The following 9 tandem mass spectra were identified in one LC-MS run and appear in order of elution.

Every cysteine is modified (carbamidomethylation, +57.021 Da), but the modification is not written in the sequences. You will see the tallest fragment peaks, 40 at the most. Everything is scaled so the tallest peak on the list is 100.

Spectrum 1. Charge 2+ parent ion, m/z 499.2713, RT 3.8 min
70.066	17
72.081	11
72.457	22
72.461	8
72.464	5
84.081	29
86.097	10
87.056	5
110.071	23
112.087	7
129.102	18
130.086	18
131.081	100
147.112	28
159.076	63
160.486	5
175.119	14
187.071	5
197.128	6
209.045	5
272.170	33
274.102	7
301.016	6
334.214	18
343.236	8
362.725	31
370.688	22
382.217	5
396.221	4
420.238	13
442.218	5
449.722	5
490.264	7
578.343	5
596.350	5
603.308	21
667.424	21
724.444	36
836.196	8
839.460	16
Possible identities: {"SADGPARPVK": "99%"}
Modified residues: none; Calculated mass: 996.5352 Da; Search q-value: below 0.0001; From protein: Apolipoprotein N-acyltransferase (lnt, A0A0K2GCV3); Neutral mass: 996.528 Da
Marked peaks:
147.112  y1
343.236  y3
667.424  y6
334.214  y6++
724.444  y7
362.725  y7++
420.238  y8++
159.076  b2
274.102  b3
129.102  y1-H2O
130.086  y1-NH3
131.081  a2
490.264  prec-H2O++
187.071  internal-AD
197.128  internal-PV
382.217  internal-GPAR
70.066  imm. P
72.081  imm. V
84.081  imm. K-NH3
112.087  imm. R-NH3

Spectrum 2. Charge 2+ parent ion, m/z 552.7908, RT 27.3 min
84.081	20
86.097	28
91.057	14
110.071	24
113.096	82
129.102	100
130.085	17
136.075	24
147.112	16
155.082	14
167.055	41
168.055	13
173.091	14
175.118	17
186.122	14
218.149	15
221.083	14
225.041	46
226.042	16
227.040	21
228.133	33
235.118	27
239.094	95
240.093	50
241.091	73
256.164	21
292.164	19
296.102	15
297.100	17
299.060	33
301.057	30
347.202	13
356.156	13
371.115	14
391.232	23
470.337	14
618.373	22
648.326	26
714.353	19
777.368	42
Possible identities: {"YKVPHFDAK": "90%"}
Modified residues: none; Calculated mass: 1103.5764 Da; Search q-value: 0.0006; From protein: NmrA-like family domain-containing protein 1 (NMRAL, A0A0K2GHQ7); Neutral mass: 1103.567 Da
Marked peaks:
147.112  y1
218.149  y2
714.353  y6
292.164  b2
391.232  b3
129.102  y1-H2O
130.085  y1-NH3
84.081  imm. K-NH3
110.071  imm. H
136.075  imm. Y

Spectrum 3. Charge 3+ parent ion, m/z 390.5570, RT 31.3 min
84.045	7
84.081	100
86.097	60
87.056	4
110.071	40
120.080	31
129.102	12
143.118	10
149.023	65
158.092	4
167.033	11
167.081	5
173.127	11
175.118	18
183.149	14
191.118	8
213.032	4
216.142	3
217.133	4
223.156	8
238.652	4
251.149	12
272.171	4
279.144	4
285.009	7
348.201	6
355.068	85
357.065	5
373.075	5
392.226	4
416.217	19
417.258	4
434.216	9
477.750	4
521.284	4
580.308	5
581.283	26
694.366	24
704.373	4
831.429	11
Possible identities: {"KPIHLFCVR": "99%"}
Modified residues: only the fixed ones; Calculated mass: 1168.6539 Da; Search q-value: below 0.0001; From protein: Uncharacterized protein (NITMOv2_4347, A0A0K2GID2); Neutral mass: 1168.649 Da
Marked peaks:
175.118  y1
434.216  y3
581.283  y4
694.366  y5
831.429  y6
416.217  y6++
521.284  y8++
238.652  b4++
158.092  y1-NH3
348.201  internal-PIH
84.081  imm. K-NH3
86.097  imm. L/I
110.071  imm. H
120.080  imm. F

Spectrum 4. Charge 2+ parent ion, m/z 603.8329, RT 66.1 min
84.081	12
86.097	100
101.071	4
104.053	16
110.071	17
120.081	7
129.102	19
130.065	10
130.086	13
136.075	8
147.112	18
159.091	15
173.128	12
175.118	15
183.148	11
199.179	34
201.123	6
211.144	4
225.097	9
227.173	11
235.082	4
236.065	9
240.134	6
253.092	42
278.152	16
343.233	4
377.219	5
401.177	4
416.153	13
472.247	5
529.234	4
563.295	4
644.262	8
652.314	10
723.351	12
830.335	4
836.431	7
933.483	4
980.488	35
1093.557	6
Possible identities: {"ILGSLAWQYR": "99%"}
Modified residues: none; Calculated mass: 1205.6557 Da; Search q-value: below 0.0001; From protein: DNA polymerase III subunit delta (holA, A0A0K2GJ29); Neutral mass: 1205.651 Da
Marked peaks:
175.118  y1
652.314  y4
723.351  y5
836.431  y6
980.488  y8
1093.557  y9
227.173  b2
199.179  a2
173.128  internal-SL-CO
201.123  internal-SL
86.097  imm. L/I
101.071  imm. Q
136.075  imm. Y
159.091  imm. W
Probably mixed in: DHYLDWVMK/2 at m/z 603.78, with y1 147.112, b2 253.092, y2 278.152, y3 377.219, b3 416.153, b4 529.234, y4 563.295, b5 644.262, b6 830.335

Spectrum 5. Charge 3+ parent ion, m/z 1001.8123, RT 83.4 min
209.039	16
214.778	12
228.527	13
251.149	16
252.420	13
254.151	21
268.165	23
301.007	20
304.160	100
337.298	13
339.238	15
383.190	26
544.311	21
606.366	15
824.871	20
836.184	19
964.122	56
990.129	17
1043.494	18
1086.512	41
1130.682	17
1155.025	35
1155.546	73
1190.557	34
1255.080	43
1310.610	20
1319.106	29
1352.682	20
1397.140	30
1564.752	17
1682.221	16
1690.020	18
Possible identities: {"LPGVEQAHSCFGRPDIIMFISTQDER": "90%"}
Modified residues: only the fixed ones; Calculated mass: 3002.4379 Da; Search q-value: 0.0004; From protein: Putative Regulator protein, AsnC family (NITMOv2_2239, A0A0K2GCH1); Neutral mass: 3002.415 Da
Marked peaks:
304.160  y2
1352.682  y11
1564.752  y13
1086.512  y18++
1155.025  y19++
1190.557  y20++
1319.106  y22++
1397.140  y24++
964.122  y25+++
268.165  b3
1310.610  y22-NH3++
254.151  internal-PGV
383.190  internal-PGVE

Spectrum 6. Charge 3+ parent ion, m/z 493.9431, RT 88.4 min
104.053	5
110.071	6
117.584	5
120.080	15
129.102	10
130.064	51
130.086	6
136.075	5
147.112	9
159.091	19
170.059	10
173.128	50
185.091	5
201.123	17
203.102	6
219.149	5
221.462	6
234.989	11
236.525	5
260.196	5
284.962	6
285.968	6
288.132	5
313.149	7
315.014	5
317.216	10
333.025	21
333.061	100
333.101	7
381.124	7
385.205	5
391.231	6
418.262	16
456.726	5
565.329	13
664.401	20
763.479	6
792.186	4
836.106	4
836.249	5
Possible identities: {"SITTQWVVFTGLK": "99%"}
Modified residues: none; Calculated mass: 1478.8133 Da; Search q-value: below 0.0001; From protein: Uncharacterized protein (NITMOv2_4591, A0A0K2GJ39); Neutral mass: 1478.807 Da
Marked peaks:
147.112  y1
260.196  y2
317.216  y3
418.262  y4
565.329  y5
664.401  y6
201.123  b2
129.102  y1-H2O
130.086  y1-NH3
385.205  b4-H2O
173.128  a2
120.080  imm. F
159.091  imm. W

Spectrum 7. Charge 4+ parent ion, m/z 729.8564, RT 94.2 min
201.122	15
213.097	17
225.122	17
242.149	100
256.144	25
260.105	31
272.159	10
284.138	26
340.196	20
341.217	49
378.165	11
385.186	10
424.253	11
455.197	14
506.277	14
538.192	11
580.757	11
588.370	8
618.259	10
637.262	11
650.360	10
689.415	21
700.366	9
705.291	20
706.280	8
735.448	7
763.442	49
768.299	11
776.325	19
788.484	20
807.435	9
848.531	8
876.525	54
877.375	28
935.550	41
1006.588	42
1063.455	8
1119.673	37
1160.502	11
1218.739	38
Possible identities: {"MQYDVMIPGGKPVGGLIPWTASYNQGH": "90%"}
Modified residues: none; Calculated mass: 2915.4099 Da; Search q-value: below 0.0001; From protein: Uncharacterized protein (NITMOv2_4475, A0A0K2GIZ3); Neutral mass: 2915.396 Da
Marked peaks:
213.097  y2
455.197  y4
618.259  y5
705.291  y6
776.325  y7
877.375  y8
1063.455  y9
1160.502  y10
580.757  y10++
260.105  b2
538.192  b4
637.262  b5
768.299  b6
340.196  internal-PGGK
378.165  internal-YDV
385.186  internal-PWT
424.253  internal-PVGGL
Probably mixed in: LQVLAFVTTQLVK/2 at m/z 730.44, with b2 242.149, b3 341.217, y5 588.370, y6 689.415, y7 788.484, y8 935.550, y9 1006.588, y10 1119.673, y11 1218.739

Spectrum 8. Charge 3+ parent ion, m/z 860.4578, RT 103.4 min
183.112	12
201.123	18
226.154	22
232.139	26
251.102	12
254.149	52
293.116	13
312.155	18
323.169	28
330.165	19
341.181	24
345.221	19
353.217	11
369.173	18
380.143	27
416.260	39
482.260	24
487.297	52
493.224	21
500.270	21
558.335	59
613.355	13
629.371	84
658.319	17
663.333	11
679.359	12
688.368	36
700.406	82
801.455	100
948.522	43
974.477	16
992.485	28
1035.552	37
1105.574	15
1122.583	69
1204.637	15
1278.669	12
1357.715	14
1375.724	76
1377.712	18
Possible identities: {"LSELGISYEIVPGVSSFTAAAAALGR": "99%"}
Modified residues: none; Calculated mass: 2578.3643 Da; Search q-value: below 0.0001; From protein: Precorrin-4 C(11)-methyltransferase (cobM, A0A0K2GAQ3); Neutral mass: 2578.352 Da
Marked peaks:
232.139  y2
345.221  y3
416.260  y4
487.297  y5
558.335  y6
629.371  y7
700.406  y8
801.455  y9
948.522  y10
1035.552  y11
1122.583  y12
1278.669  y14
1375.724  y15
688.368  y15++
201.123  b2
330.165  b3
500.270  b5
613.355  b6
992.485  b9
1105.574  b10
1204.637  b11
1357.715  y15-H2O
679.359  y15-H2O++
183.112  b2-H2O
312.155  b3-H2O
482.260  b5-H2O
974.477  b9-H2O
251.102  internal-SY
254.149  internal-VPG
341.181  internal-PGVS
353.217  internal-VPGV
380.143  internal-SYE
493.224  internal-ISYE

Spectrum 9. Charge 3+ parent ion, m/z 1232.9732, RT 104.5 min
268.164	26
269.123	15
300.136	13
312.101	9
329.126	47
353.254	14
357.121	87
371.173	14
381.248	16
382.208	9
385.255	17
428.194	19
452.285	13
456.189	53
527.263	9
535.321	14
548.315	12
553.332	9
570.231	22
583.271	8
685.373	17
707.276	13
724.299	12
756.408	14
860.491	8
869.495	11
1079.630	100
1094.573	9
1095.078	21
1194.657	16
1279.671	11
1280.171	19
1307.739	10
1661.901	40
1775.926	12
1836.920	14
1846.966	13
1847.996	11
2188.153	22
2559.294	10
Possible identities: {"CNVVNPGLIATPMAAPLMANPEQLDPILAHYPIR": "90%"}
Modified residues: only the fixed ones; Calculated mass: 3695.8990 Da; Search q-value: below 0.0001; From protein: 3-oxoacyl-[acyl-carrier-protein] reductase FabG (fabG, A0A0K2G7G5); Neutral mass: 3695.898 Da
Marked peaks:
385.255  y3
548.315  y4
685.373  y5
756.408  y6
869.495  y7
1079.630  y9
1194.657  y10
1307.739  y11
1661.901  y14
1775.926  y15
1846.966  y16
2188.153  y19
1094.573  y19++
1279.671  y23++
357.121  b3-NH3
456.189  b4-NH3
570.231  b5-NH3
724.299  b7-NH3
268.164  internal-PGL
269.123  internal-NPG
300.136  internal-PMA
371.173  internal-PMAA
381.248  internal-PGLI
382.208  internal-NPGL
452.285  internal-PGLIA
527.263  internal-PLMAN
553.332  internal-PGLIAT
583.271  internal-PEQLD
1095.078  y19++ iso1
1280.171  y23++ iso1

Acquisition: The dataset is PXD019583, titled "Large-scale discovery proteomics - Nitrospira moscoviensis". The analysed material came from Nitrospira moscoviensis. Recorded for this sample: run type: fraction series; strain: M-1; genome: NZ_CP011801.1; material: cells; medium: NOB mineral salts medium with nitrite; setting: membrane bioreactor, steady state; extract: soluble protein fraction, high pH reversed-phase fractionated; fraction: high pH fraction 8. Cleaved with trypsin. Mass spectrometer: Q Exactive.